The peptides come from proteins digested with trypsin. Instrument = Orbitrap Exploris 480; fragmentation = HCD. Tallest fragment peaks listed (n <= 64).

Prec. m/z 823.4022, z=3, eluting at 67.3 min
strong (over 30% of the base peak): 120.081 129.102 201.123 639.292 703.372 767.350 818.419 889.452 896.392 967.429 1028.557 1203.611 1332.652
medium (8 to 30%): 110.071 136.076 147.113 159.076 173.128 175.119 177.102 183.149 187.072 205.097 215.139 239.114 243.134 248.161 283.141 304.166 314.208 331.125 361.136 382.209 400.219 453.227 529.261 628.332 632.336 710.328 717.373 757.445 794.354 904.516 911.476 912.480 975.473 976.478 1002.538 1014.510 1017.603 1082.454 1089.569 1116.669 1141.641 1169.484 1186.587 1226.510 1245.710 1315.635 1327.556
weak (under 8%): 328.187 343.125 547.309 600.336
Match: GFVYIHTPIITGSDAEGAGEMFR
Match confidence: 99%
Lower-ranked matches: n/a
Theoretical neutral mass: 2467.1842 Da
Mass error: +0.2 ppm
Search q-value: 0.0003
Ions assigned: y7 at 767.350, y8 at 896.392, y5 at 639.292, b7 at 818.419, imm(F) at 120.081, y9 at 967.429, b9 at 1028.557, y1 at 175.119, y12 at 1226.510, imm(Y) at 136.076, a2 at 177.102, y13 at 1327.556, y6 at 710.328, y10 at 1082.454, b10 at 1141.641, b2 at 205.097, y3 at 453.227, int. IT at 215.139, int. TG at 159.076, b3 at 304.166, int. TGSD at 361.136, int. GSDA at 331.125, y11 at 1169.484, imm(H) at 110.071, b6 at 717.373, int. HT at 239.114, int. DA at 187.072